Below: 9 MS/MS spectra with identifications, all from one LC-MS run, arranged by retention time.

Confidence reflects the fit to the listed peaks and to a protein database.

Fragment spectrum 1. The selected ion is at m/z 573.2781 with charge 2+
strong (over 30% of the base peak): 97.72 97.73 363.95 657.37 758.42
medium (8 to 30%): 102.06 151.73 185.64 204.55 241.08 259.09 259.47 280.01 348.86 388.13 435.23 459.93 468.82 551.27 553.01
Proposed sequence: [Acetyl]-SEETPKQER (highly likely)
Chemical formula: C46H76N14O20; Taxon: Nematostella vectensis; Order not shown by the fragments: S1-E2, P5-R9
Annotated peaks:
- 102.06: a1
- 241.08: b2-H2O
- 259.09: b2
- 388.13: b3
- 435.23: y7-H2O^2
- 657.37: y5
- 758.42: y6

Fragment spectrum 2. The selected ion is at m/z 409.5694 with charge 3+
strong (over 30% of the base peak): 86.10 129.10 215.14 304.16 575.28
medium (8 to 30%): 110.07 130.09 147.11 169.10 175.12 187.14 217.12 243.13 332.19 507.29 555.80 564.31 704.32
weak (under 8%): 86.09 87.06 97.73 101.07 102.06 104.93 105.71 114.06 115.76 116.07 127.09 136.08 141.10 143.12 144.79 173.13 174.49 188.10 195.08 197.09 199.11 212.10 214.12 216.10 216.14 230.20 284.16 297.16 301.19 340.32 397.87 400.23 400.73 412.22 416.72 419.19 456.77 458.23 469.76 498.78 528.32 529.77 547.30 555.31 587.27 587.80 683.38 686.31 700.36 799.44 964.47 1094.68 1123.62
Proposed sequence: VNTLVRPDGQK (almost certain)
Chemical formula: C52H91N17O17; Taxon: Nematostella vectensis; Order not shown by the fragments: R6-D8, G9-Q10
Annotated peaks:
- 86.10: immonium L/I
- 87.06: immonium N
- 101.07: immonium Q
- 129.10: y1-H2O
- 130.09: y1-NH3
- 147.11: y1
- 197.09: b2-NH3
- 214.12: b2
- 297.16: b3-H2O
- 332.19: y3
- 400.23: y7^2
- 456.77: y8^2
- 498.78: y9-NH3^2
- 507.29: y9^2
- 555.31: y10-H2O^2
- 555.80: y10-NH3^2
- 564.31: y10^2
- 700.36: y6
- 799.44: y7

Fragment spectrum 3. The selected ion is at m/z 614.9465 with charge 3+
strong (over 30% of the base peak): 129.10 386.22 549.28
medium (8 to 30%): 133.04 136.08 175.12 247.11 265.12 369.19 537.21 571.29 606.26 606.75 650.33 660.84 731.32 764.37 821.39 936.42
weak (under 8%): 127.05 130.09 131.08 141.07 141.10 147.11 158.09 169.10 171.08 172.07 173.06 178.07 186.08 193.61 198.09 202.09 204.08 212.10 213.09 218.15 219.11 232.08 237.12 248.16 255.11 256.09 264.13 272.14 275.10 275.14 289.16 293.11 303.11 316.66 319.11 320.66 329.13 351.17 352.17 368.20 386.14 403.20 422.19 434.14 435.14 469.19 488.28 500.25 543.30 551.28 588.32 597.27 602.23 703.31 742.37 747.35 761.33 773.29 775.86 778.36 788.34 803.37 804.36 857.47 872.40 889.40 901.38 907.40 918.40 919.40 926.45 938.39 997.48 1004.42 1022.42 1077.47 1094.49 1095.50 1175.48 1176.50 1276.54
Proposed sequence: EYKPAC[Carbamidomethyl]GTDGNTYPNR (almost certain)
Chemical formula: C77H115N23O28S; Taxon: Nematostella vectensis; Order not shown by the fragments: E1-Y2, K3-C6, G7-T8
Annotated peaks:
- 133.04: immonium C(cam)
- 136.08: immonium Y
- 141.10: int. PA-CO
- 158.09: y1-NH3
- 169.10: int. PA
- 172.07: int. GN
- 173.06: int. DG
- 175.12: y1
- 193.61: y3^2
- 204.08: int. AC[Carbamidomethyl]-CO
- 212.10: int. PN
- 232.08: int. AC[Carbamidomethyl]
- 265.12: a2
- 272.14: y2-NH3
- 275.10: b2-H2O
- 275.14: y4^2
- 289.16: y2
- 293.11: b2
- 316.66: y5-H2O^2
- 319.11: int. C[Carbamidomethyl]GT
- 329.13: int. PAC[Carbamidomethyl]
- 368.20: y3-H2O
- 369.19: y3-NH3
- 386.22: y3
- 403.20: b3-H2O
- 500.25: b4-H2O
- 549.28: y4
- 571.29: b5-H2O
- 602.23: int. PAC[Carbamidomethyl]GTD
- 650.33: y5
- 731.32: b6-H2O
- 747.35: y6-NH3
- 764.37: y6
- 775.86: y14^2
- 788.34: b7-H2O
- 804.36: y7-NH3
- 821.39: y7
- 907.40: b8
- 918.40: y8-H2O
- 919.40: y8-NH3
- 936.42: y8
- 1004.42: b9-H2O
- 1022.42: b9
- 1077.47: y10-NH3
- 1094.49: y10
- 1175.48: b11-H2O
- 1276.54: b12-H2O

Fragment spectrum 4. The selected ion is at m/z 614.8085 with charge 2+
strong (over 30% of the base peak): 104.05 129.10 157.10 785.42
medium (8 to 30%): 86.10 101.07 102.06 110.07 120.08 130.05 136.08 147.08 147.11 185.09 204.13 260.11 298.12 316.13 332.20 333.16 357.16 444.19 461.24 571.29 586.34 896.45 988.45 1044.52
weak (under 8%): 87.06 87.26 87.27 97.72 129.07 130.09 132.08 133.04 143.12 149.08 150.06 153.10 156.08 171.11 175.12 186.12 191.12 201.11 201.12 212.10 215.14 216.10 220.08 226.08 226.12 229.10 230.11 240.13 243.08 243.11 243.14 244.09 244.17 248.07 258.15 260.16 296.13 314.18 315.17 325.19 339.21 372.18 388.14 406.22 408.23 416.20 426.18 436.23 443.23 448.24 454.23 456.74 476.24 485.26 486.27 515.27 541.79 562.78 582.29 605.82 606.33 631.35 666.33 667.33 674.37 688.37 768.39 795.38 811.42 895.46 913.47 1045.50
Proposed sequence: SPMQPNIEQGK (almost certain)
Chemical formula: C51H85N15O18S; Taxon: Nematostella vectensis; Order not shown by the fragments: N6-I7
Annotated peaks:
- 86.10: immonium L/I
- 87.06: immonium N
- 101.07: immonium Q
- 102.06: immonium E
- 104.05: immonium M
- 129.10: y1-H2O
- 130.09: y1-NH3
- 147.11: y1
- 157.10: a2
- 185.09: b2
- 186.12: y2-H2O
- 201.11: int. PM-CO
- 204.13: y2
- 212.10: int. PN
- 215.14: int. IE-CO
- 226.12: int. QP
- 229.10: int. PM
- 243.14: int. IE
- 260.11: int. MQ
- 298.12: b3-H2O
- 314.18: y3-H2O
- 315.17: y3-NH3
- 316.13: b3
- 325.19: int. PNI
- 332.20: y3
- 357.16: int. PMQ
- 416.20: a4
- 426.18: b4-H2O
- 443.23: y4-H2O
- 444.19: b4
- 448.24: y8-H2O^2
- 454.23: int. PNIE
- 461.24: y4
- 571.29: y10^2
- 582.29: int. PNIEQ
- 688.37: y6
- 768.39: y7-NH3
- 785.42: y7
- 895.46: y8-H2O
- 896.45: y8-NH3
- 913.47: y8
- 1044.52: y9

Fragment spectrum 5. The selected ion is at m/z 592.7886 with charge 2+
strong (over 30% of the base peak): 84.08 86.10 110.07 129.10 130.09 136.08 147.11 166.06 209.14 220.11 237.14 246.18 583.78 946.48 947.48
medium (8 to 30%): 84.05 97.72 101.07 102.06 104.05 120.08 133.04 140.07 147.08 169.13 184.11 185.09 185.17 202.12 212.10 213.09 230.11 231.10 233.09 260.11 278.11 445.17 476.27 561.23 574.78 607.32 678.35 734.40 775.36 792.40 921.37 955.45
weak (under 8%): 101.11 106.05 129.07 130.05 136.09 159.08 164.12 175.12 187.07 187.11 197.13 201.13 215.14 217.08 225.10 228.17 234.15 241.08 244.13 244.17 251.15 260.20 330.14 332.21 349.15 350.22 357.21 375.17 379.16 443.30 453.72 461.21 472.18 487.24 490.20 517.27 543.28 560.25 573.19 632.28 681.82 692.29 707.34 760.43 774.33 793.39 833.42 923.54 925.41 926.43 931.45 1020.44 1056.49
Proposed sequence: QTYNAMTEVK (almost certain)
Chemical formula: C50H81N13O18S; Taxon: Nematostella vectensis; Order not shown by the fragments: T7-E8
Annotated peaks:
- 84.05: immonium E-H2O
- 84.08: immonium K-NH3
- 101.07: a1
- 101.11: immonium K
- 102.06: immonium E
- 104.05: immonium M
- 129.10: y1-H2O
- 130.09: y1-NH3
- 136.08: immonium Y
- 147.11: y1
- 202.12: a2
- 212.10: b2-H2O
- 213.09: b2-NH3
- 228.17: y2-H2O
- 230.11: b2
- 246.18: y2
- 349.15: int. YNA
- 357.21: y3-H2O
- 375.17: b3-H2O
- 379.16: int. TYN
- 461.21: int. MTEV
- 476.27: y4
- 490.20: b4-NH3
- 560.25: b5-H2O
- 561.23: b5-NH3
- 583.78: precursor-H2O^2
- 607.32: y5
- 678.35: y6
- 775.36: y7-NH3
- 792.40: y7
- 921.37: b8-H2O
- 955.45: y8
- 1020.44: b9-H2O
- 1056.49: y9

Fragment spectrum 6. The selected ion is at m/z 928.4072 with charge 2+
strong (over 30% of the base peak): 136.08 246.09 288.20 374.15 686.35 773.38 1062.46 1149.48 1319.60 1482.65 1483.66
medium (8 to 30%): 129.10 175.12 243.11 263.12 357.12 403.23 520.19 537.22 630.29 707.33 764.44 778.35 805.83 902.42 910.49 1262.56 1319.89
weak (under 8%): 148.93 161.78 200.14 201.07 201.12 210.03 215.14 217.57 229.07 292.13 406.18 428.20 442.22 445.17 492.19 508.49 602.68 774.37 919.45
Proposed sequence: MNQYGLSC[Carbamidomethyl]ESPGEDLR (almost certain)
Chemical formula: C75H118N22O29S2; Taxon: Nematostella vectensis; Order not shown by the fragments: M1-N2, P11-E13
Annotated peaks:
- 136.08: immonium Y
- 175.12: y1
- 201.12: int. LS
- 229.07: b2-NH3
- 243.11: int. NQ
- 246.09: b2
- 288.20: y2
- 292.13: int. QY
- 357.12: b3-NH3
- 374.15: b3
- 403.23: y3
- 520.19: b4-NH3
- 537.22: b4
- 686.35: y6
- 707.33: b6
- 773.38: y7
- 902.42: y8
- 1062.46: y9
- 1149.48: y10
- 1262.56: y11
- 1319.60: y12
- 1482.65: y13
- 1483.66: y13 iso1

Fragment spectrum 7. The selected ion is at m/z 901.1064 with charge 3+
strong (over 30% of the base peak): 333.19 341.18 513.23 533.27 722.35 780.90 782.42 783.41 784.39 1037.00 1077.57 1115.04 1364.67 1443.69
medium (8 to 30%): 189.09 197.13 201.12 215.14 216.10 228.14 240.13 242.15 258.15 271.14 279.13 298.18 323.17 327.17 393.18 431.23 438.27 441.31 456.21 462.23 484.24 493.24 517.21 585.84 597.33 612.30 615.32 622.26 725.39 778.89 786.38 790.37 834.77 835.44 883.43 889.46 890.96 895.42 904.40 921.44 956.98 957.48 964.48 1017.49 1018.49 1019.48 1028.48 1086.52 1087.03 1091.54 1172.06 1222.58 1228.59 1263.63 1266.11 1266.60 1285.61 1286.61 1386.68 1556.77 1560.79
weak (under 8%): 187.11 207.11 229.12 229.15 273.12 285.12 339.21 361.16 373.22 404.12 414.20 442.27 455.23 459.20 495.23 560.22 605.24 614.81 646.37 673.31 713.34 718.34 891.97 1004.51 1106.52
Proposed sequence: VASTNGVC[Carbamidomethyl]DQLIGTGHSDAATIAEWK (almost certain)
Chemical formula: C114H181N33O41S; Taxon: Nematostella vectensis; Order not shown by the fragments: V1-A2, D18-T21, W25-K26
Annotated peaks:
- 189.09: int. ST
- 197.13: int. TI-H2O
- 215.14: int. TI
- 216.10: int. TN
- 240.13: b3-H2O
- 242.15: int. QL
- 258.15: b3
- 271.14: int. NGV
- 273.12: int. TNG
- 333.19: y2
- 341.18: b4-H2O
- 404.12: int. C[Carbamidomethyl]DQ
- 455.23: b5-H2O
- 456.21: b5-NH3
- 462.23: y3
- 513.23: b6-NH3
- 517.21: int. C[Carbamidomethyl]DQL
- 533.27: y4
- 612.30: b7-NH3
- 614.81: y11^2
- 646.37: y5
- 713.34: y14-H2O^2
- 722.35: y14^2
- 778.89: y15^2
- 835.44: y16^2
- 890.96: y17-NH3^2
- 895.42: precursor-NH3^3
- 904.40: b9
- 956.98: y18^2
- 1004.51: y9
- 1019.48: b21-H2O^2
- 1028.48: b21^2
- 1037.00: y19^2
- 1086.52: y20^2
- 1091.54: y10
- 1106.52: y21-NH3^2
- 1115.04: y21^2
- 1172.06: y22^2
- 1222.58: y23^2
- 1228.59: y11
- 1266.11: y24^2
- 1266.60: y24^2 iso1
- 1285.61: y12
- 1286.61: y12 iso1
- 1386.68: y13
- 1443.69: y14
- 1556.77: y15

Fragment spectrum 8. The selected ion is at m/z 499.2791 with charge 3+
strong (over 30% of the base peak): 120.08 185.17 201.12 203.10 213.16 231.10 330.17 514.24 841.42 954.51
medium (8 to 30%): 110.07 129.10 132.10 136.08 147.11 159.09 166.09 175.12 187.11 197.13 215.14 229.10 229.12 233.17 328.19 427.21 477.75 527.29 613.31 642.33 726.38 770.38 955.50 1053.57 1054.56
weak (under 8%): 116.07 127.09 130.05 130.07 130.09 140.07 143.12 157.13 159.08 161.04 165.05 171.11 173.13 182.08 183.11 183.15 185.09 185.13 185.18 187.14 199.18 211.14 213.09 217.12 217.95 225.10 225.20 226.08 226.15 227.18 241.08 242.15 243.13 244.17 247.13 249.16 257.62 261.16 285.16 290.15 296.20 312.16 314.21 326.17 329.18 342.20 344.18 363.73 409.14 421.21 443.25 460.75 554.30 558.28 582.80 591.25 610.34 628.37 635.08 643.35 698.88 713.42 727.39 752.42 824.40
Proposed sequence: VLTEVIDLVSHDR (almost certain)
Chemical formula: C65H110N18O22; Order not shown by the fragments: D7-L8
Annotated peaks:
- 110.07: immonium H
- 175.12: y1
- 185.17: a2
- 187.11: int. VS
- 187.14: int. LT-CO
- 197.13: int. LT-H2O
- 201.12: int. EV-CO
- 203.10: int. TE-CO
- 213.09: int. TE-H2O
- 213.16: b2
- 215.14: int. LT
- 225.10: int. SH
- 229.12: int. EV
- 231.10: int. TE
- 257.62: y4^2
- 290.15: y2
- 296.20: b3-H2O
- 312.16: int. TEV-H2O
- 314.21: b3
- 326.17: int. LTE-H2O
- 328.19: int. VID
- 330.17: int. TEV
- 342.20: int. EVI
- 344.18: int. LTE
- 421.21: y7^2
- 427.21: y3
- 443.25: b4
- 477.75: y8^2
- 514.24: y4
- 527.29: y9^2
- 613.31: y5
- 642.33: y11^2
- 698.88: y12^2
- 752.42: b7-H2O
- 824.40: y7-NH3
- 841.42: y7
- 954.51: y8
- 1053.57: y9

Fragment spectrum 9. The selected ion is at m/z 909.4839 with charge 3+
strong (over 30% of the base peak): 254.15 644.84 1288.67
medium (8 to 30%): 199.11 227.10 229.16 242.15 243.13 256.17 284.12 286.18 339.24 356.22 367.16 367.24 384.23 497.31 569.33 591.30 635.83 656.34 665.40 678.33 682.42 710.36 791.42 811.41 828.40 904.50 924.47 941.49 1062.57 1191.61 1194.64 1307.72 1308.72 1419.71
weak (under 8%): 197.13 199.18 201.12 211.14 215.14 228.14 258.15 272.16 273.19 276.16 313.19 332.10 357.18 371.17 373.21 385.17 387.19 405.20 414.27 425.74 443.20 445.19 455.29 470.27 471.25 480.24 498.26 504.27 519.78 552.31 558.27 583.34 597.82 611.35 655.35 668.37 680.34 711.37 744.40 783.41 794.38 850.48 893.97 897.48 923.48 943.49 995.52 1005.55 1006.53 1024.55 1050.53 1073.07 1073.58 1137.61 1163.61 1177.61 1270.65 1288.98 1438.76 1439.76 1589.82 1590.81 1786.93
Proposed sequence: AALQIGNC[Carbamidomethyl]LPVGIMPEGTIISSVEEK (almost certain)
Chemical formula: C118H200N30O39S2; Taxon: Nematostella vectensis; Order not shown by the fragments: A1-L3, G6-N7, P10-V11, E25-K26
Annotated peaks:
- 197.13: int. PV
- 199.11: int. PE-CO
- 201.12: int. IS
- 211.14: int. LP
- 215.14: int. TI
- 227.10: int. PE
- 242.15: int. LQ
- 254.15: int. PVG
- 256.17: b3
- 258.15: y2-H2O
- 272.16: int. GTI
- 276.16: y2
- 313.19: int. ALQ
- 332.10: int. GNC[Carbamidomethyl]
- 367.24: int. LPVG
- 384.23: b4
- 385.17: int. PEGT
- 387.19: y3-H2O
- 405.20: y3
- 445.19: int. IGNC[Carbamidomethyl]
- 497.31: b5
- 498.26: int. PEGTI
- 504.27: y4
- 591.30: y5
- 635.83: y12-H2O^2
- 644.84: y12^2
- 668.37: b7
- 678.33: y6
- 710.36: y13^2
- 791.42: y7
- 828.40: b8
- 904.50: y8
- 923.48: b9-H2O
- 924.47: b9-NH3
- 941.49: b9
- 1005.55: y9
- 1062.57: y10
- 1137.61: b11
- 1177.61: b12-NH3
- 1191.61: y11
- 1194.64: b12
- 1270.65: y12-H2O
- 1288.67: y12
- 1307.72: b13
- 1308.72: b13 iso1
- 1419.71: y13
- 1438.76: b14
- 1439.76: b14 iso1
- 1589.82: y15

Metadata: This sample is of Nematostella vectensis origin. Recorded for this sample: material: whole polyps (3 females pooled); strain: North Carolina population; treatment: control (20 °C, normal conditions). Peptides were generated by digestion with trypsin. Data were collected with HCD fragmentation on Q Exactive.